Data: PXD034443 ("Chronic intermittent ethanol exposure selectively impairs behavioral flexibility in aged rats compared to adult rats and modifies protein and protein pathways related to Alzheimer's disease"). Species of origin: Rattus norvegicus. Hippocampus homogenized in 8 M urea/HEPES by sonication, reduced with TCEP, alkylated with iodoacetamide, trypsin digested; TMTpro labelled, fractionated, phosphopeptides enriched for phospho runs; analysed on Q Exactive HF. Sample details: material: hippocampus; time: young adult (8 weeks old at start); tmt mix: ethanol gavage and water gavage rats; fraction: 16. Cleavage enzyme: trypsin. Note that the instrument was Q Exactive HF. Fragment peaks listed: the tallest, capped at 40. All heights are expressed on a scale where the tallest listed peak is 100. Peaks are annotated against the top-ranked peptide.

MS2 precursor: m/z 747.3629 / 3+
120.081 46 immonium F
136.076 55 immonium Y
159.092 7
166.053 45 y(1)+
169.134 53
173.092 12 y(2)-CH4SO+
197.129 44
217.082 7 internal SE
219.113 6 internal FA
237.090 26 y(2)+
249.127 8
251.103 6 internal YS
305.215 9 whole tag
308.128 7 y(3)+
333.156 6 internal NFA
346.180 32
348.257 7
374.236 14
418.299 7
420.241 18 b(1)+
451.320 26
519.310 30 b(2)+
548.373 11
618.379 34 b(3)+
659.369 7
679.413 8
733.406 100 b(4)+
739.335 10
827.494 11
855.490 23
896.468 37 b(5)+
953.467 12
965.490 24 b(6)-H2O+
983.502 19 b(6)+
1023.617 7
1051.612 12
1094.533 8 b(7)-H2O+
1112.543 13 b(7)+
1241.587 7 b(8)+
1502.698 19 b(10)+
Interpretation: [TMTpro]-DVVDYSEENFAIVFAAM[Oxidation] - high
PTMs: a TMTpro tag on the N-terminus and oxidation on M17
Elemental formula: C95[13C]7H151N19[15N]2O33S
Theoretical neutral mass: 2239.0679 Da
Precursor mass error: -0.5 ppm
Matched intensity: 64%
Bonds covered: 12 of 16
Protein: V-type proton ATPase subunit B, brain isoform (Atp6v1b2, P62815)
Protein positions: 218-234
Organism: Rattus norvegicus
Neutral mass: 2239.067 Da